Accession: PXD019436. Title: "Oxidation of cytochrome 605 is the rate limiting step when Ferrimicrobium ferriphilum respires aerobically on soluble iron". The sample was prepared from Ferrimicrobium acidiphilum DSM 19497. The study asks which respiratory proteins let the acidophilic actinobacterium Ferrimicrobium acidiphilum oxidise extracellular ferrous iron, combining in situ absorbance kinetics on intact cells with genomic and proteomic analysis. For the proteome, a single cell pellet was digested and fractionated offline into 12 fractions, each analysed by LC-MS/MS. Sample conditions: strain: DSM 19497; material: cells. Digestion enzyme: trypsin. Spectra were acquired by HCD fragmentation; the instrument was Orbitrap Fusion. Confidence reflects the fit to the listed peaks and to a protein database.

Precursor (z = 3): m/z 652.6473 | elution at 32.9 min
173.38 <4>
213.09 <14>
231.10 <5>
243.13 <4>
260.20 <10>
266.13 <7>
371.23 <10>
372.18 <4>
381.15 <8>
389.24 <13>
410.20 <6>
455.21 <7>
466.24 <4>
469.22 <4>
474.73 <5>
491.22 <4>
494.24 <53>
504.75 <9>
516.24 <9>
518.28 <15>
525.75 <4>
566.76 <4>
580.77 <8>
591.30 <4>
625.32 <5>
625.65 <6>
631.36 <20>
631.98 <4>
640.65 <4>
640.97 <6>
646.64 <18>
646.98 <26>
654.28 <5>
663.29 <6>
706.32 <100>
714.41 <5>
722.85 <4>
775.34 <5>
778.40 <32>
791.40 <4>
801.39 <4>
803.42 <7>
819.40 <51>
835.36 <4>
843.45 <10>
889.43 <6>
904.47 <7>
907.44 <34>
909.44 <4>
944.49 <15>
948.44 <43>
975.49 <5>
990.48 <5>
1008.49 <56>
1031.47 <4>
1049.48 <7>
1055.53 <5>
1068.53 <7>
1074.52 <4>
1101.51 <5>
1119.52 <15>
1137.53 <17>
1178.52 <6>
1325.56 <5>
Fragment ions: 260.20 -> y2 +IK; 389.24 -> y3 +E; 518.28 -> y4 +E; 631.36 -> y5 +L; 778.40 -> y6 +M(ox); 907.44 -> y7 +E; 1008.49 -> y8 +T; 504.75 -> y8(2+); 1137.53 -> y9 +E; 266.13 -> b2 +HQ; 381.15 -> b3 +D; 494.24 -> b4 +L; 706.32 -> b6 +PN(deam); 819.40 -> b7 +L; 410.20 -> b7(2+); 948.44 -> b8 +E; 474.73 -> b8(2+); 1049.48 -> b9 +T; 1178.52 -> b10 +E; 1325.56 -> b11 +M(ox); 663.29 -> b11(2+); 371.23 -> y3-H2O; 843.45 -> y7-CH4SO; 889.43 -> y7-H2O; 944.49 -> y8-CH4SO; 990.48 -> y8-H2O; 1119.52 -> y9-H2O; 722.85 -> y12-H2O(2+); 801.39 -> b7-H2O; 1031.47 -> b9-H2O; 516.24 -> b9-H2O(2+); 580.77 -> b10-H2O(2+); 654.28 -> b11-H2O(2+); 775.34 -> b13-H2O(2+); 791.40 -> a7; 646.64 -> precursor-H2O(3+); 646.98 -> precursor-NH3(3+); 213.09 -> PN(deam) internal; 231.10 -> ET internal; 243.13 -> LE internal; 372.18 -> LEE internal; 455.21 -> PN(deam)LE internal; 491.22 -> TEM(ox)L internal
ID: HQDLPN(deam)LETEM(ox)LEEIK
P(correct): 98%
Modified residues: deamidation on N6 and oxidation on M11; Theoretical neutral mass: 1954.9194 Da; Precursor mass error: +0.4 ppm; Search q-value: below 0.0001; Protein match: DNA-directed RNA polymerase subunit beta' (rpoC, A0A0D8FX28); Protein positions: 152-167; Species: Ferrimicrobium acidiphilum; Observed mass: 1954.920 Da; Order not shown by the fragments: H1-Q2, P5-N6, I15-K16